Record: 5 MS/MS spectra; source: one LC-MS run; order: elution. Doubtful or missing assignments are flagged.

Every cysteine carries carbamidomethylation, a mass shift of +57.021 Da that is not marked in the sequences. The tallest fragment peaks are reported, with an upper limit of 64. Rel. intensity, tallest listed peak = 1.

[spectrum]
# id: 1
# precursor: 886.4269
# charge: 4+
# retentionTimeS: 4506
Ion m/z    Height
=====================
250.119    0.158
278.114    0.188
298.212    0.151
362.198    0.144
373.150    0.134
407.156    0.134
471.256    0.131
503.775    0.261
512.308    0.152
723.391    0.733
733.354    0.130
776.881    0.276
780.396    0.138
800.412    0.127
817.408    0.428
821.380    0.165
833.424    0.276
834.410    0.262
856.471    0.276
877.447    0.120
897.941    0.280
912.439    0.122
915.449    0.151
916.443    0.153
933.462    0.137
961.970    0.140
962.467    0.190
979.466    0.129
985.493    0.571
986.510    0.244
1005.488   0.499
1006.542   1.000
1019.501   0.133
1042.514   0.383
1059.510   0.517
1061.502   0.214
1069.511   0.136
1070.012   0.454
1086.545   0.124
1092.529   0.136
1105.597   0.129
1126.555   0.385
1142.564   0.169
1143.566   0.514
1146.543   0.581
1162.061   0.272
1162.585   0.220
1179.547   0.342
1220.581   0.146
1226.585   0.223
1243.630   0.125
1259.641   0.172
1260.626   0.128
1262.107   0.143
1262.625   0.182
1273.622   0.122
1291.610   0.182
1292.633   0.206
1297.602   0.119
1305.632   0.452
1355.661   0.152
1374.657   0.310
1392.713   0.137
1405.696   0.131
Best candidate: SLGNVN(+0.98)FTVSAEALESQELCGTEVPSVPEHGRK (moderate); else SLGN(+0.98)VNFTVSAEALESQELCGTEVPSVPEHGRK (very low)
Localization is not certain.
Observed mass: 3541.678 Da
Assignments under the best match: 362.198 [y6^2], 471.256 [b5], 503.775 [y9^2], 723.391 [y6], 733.354 [b7], 776.881 [y14^2], 833.424 [y15^2], 834.410 [b8], 897.941 [y16^2], 915.449 [b9-H2O], 916.443 [b9-NH3], 933.462 [b9], 961.970 [y17^2], 962.467 [y17^2+i], 1005.488 [y18^2], 1006.542 [y9], 1061.502 [y19-NH3^2], 1070.012 [y19^2], 1105.597 [y10], 1126.555 [y20^2], 1162.061 [y21^2], 1220.581 [b12], 1226.585 [y22^2], 1262.107 [y23^2], 1273.622 [b13-H2O], 1291.610 [b13], 1305.632 [y24^2], 1392.713 [y13], 1405.696 [y26^2]

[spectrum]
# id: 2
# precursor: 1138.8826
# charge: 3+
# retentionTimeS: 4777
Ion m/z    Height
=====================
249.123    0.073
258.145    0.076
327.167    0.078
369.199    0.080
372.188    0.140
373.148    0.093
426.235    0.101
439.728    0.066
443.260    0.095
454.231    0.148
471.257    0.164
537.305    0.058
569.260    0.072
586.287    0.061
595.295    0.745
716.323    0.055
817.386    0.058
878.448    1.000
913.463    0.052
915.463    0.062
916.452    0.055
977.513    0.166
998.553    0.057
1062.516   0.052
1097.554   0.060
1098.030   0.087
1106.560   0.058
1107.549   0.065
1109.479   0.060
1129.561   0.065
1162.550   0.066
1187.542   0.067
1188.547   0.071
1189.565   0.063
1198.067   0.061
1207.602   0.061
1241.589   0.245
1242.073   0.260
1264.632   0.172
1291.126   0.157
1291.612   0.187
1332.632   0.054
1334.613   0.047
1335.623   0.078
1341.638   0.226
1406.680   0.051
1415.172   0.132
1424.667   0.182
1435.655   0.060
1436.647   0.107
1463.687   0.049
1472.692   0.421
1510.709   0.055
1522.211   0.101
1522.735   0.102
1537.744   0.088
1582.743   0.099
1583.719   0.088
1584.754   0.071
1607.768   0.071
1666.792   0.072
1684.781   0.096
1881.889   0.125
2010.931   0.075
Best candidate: SLGNVN(+0.98)FTVSAEALESQELCGTEVPSVPEHGR (high)
Modified residues: deamidation on N6
Molecular formula: C144H228N40O54S
Precursor error: +6.3 ppm
Observed mass: 3413.626 Da
Assignments: 249.123 [FT internal], 258.145 [b3], 369.199 [y3], 372.188 [b4], 439.728 [y8^2], 443.260 [a5], 454.231 [b5-NH3], 471.257 [b5], 569.260 [b6-NH3], 586.287 [b6], 595.295 [y5], 716.323 [b7-NH3], 817.386 [b8-NH3], 878.448 [y8], 915.463 [b9-H2O], 916.452 [b9-NH3], 977.513 [y9], 1062.516 [y19^2], 1098.030 [y20^2], 1106.560 [y10], 1162.550 [y21^2], 1189.565 [y22-NH3^2], 1198.067 [y22^2], 1207.602 [y11], 1241.589 [y23^2], 1264.632 [y12], 1291.126 [y24^2], 1291.612 [b13], 1332.632 [y25-H2O^2], 1341.638 [y25^2], 1406.680 [y26-NH3^2], 1415.172 [y26^2], 1424.667 [y13], 1463.687 [y27-H2O^2], 1472.692 [y27^2], 1522.211 [y28^2], 1537.744 [y14], 1583.719 [b30-NH3^2], 1607.768 [y30^2], 1666.792 [y15], 1881.889 [y17], 2010.931 [y18]

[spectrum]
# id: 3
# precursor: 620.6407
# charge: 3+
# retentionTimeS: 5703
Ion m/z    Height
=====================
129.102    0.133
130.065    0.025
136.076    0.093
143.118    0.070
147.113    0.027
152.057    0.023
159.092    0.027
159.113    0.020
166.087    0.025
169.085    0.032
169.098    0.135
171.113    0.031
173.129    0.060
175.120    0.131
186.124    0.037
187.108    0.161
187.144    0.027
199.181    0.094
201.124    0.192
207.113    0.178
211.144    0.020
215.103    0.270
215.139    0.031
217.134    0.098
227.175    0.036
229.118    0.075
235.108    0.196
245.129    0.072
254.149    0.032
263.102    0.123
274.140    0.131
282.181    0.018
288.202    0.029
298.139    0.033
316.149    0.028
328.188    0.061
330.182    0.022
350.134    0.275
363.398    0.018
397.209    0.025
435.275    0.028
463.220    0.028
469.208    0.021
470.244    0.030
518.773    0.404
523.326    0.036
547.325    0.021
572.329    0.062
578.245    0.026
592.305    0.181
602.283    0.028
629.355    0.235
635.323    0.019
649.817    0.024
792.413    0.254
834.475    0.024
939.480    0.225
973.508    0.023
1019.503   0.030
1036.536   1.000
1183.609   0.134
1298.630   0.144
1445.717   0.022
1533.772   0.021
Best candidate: VN(+0.98)LSFDFPFYGHFLR (very high)
Modified residues: deamidation on N2
Molecular formula: C92H122N20O22
Precursor error: -2.1 ppm
Observed mass: 1858.900 Da
Assignments: 136.076 [imm(Y)], 173.129 [LS-CO internal], 175.120 [y1], 187.108 [a2], 201.124 [LS internal], 207.113 [SF-CO internal], 215.103 [b2], 217.134 [FP-CO internal], 229.118 [N(+0.98)L internal], 235.108 [SF internal], 245.129 [FP internal], 263.102 [FD internal], 288.202 [y2], 298.139 [N(+0.98)LS-H2O internal], 316.149 [N(+0.98)LS internal], 328.188 [b3], 350.134 [SFD internal], 397.209 [b4-H2O], 435.275 [y3], 463.220 [N(+0.98)LSF internal], 470.244 [y7^2], 518.773 [y8^2], 572.329 [y4], 592.305 [y9^2], 629.355 [y5], 649.817 [y10^2], 792.413 [y6], 939.480 [y7], 1019.503 [y8-NH3], 1036.536 [y8], 1183.609 [y9], 1298.630 [y10], 1445.717 [y11]

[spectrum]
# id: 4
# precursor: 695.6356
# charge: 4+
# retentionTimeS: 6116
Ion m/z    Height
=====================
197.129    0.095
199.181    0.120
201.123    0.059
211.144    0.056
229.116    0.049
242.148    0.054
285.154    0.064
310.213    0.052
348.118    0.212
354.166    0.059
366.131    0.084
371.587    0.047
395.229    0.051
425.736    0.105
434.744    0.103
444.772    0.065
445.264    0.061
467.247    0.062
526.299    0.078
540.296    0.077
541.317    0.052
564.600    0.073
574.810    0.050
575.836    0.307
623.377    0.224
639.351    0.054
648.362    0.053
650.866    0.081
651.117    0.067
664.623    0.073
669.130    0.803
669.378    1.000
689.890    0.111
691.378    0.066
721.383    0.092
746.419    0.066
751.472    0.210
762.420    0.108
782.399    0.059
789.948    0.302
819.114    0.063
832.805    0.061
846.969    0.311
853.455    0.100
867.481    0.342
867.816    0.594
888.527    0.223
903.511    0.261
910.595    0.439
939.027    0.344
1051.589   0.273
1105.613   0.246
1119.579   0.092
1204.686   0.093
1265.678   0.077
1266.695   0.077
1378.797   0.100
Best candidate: (+42.01)-M(+15.99)LTELEKALNSIIDVYHKYSLIK (high)
Modified residues: acetylation on the N-terminus and oxidation on M1
Molecular formula: C127H207N29O38S
Precursor error: +9.2 ppm
Observed mass: 2778.513 Da
Assignments: 444.772 [y7^2], 526.299 [y8^2], 575.836 [y9^2], 623.377 [y5], 689.890 [y11^2], 691.378 [precursor-NH3^4], 746.419 [y12^2], 751.472 [y6], 789.948 [y13^2], 846.969 [y14^2], 888.527 [y7], 903.511 [y15^2], 939.027 [y16^2], 1051.589 [y8], 1265.678 [y10], 1378.797 [y11]

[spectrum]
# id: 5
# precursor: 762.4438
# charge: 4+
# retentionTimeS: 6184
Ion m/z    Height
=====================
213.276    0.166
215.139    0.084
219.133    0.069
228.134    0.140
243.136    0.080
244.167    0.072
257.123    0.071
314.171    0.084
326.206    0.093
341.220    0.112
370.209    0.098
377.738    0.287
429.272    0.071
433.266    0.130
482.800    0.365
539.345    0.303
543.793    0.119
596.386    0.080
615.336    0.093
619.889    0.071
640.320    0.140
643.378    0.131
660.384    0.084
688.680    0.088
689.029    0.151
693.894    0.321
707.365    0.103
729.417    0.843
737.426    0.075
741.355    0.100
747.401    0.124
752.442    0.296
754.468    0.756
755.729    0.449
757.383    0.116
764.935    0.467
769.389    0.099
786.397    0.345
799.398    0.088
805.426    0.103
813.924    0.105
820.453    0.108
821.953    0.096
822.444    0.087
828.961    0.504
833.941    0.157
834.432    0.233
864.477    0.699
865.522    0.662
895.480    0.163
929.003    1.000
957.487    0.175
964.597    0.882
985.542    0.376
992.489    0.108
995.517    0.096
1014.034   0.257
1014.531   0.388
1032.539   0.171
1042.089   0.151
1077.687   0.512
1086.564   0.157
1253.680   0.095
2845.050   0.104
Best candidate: GVLRPGTALVLLEAQAATGFVIDPVRNLR (high)
Modified residues: none
Molecular formula: C137H232N40O38
Precursor error: +0.3 ppm
Observed mass: 3045.746 Da
Assignments: 215.139 [LE-CO internal], 228.134 [NL internal], 243.136 [LE internal], 314.171 [LEA internal], 377.738 [y6^2], 433.266 [b9^2], 482.800 [b10^2], 539.345 [b11^2], 643.378 [y11^2], 693.894 [y12^2], 729.417 [y13^2], 752.442 [b8], 754.468 [y6], 764.935 [y14^2], 820.453 [y15-NH3^2], 828.961 [y15^2], 864.477 [y16^2], 865.522 [b9], 929.003 [y17^2], 964.597 [b10], 985.542 [y18^2], 1042.089 [y19^2], 1077.687 [b11]

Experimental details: Organism(s): Homo sapiens. Digestion: trypsin. Fragmentation was carried out by HCD.